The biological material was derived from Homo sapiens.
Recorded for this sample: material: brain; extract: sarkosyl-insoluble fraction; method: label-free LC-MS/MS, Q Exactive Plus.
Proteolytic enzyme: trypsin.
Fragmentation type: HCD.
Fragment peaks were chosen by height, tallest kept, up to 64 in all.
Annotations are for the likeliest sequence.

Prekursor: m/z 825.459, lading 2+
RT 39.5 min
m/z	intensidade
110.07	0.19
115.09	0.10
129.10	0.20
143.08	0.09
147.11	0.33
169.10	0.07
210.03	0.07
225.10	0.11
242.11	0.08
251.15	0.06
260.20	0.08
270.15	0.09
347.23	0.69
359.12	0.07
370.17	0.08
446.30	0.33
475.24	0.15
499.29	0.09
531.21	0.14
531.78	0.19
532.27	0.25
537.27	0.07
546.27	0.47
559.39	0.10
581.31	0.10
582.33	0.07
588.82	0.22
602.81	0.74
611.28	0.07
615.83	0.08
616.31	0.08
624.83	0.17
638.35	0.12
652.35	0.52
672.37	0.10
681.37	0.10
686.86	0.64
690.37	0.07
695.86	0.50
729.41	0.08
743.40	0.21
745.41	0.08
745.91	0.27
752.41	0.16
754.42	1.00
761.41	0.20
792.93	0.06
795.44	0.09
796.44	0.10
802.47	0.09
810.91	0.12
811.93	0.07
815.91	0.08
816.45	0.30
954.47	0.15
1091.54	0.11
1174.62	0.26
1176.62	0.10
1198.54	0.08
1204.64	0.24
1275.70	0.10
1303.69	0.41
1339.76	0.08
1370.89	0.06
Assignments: 754.42 y14++ | 602.81 b12++ | 347.23 y3 | 686.86 b14-H2O++ | 652.35 b13++ | 695.86 b14++ | 546.27 b11++ | 1303.69 b13 | 147.11 y1 | 446.30 y4 | 816.45 precursor-H2O++ | 745.91 y14-NH3++ | 1204.64 b12 | 743.40 b15-H2O++ | 129.10 y1-H2O | 110.07 Imm-H | 752.41 b15++ | 954.47 b10 | 1091.54 b11 | 559.39 y5 | 1176.62 a12 | 1275.70 a13 | 115.09 a2 | 143.08 b2 | 270.15 PAT internal | 260.20 y2 | 1339.76 y12 | 745.41 y14-H2O++ | 169.10 AP internal | 537.27 b11-H2O++ | 582.33 y10-H2O++ | 251.15 HL internal
Peptide: AAPATGNRNTHLVSLK
Confidence in the match: confident, 99%
Calculated monoisotopic mass: 1648.9009 Da; Cleavages seen: 8 of 15; Residues whose order the peaks leave open: P3-A4, T5-T10